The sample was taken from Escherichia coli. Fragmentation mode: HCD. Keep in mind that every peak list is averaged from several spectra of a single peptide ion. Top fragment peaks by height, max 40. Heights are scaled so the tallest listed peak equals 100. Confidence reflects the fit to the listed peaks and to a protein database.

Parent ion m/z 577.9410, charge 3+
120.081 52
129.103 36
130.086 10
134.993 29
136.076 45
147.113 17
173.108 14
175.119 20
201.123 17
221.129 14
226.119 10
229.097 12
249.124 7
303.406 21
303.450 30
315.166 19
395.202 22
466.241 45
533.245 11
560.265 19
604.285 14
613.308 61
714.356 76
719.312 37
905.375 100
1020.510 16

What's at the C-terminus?
Arginine (R).

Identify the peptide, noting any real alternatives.
RFDNADADITFAGYR
Est. probability: 99%

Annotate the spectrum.
b(8) at 905.375, y(6) at 714.356, y(5) at 613.308, F immonium at 120.081, y(4) at 466.241, Y immonium at 136.076, b(6) at 719.312, y(3) at 395.202, y(1) at 175.119, b(5) at 604.285, TF-CO internal at 221.129, b(4) at 533.245, TF internal at 249.124

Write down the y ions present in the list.
y1, y3, y4, y5 and y6.

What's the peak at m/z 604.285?
m/z 604.285 = b(5); the first 5 residues (RFDNA), charge 1+.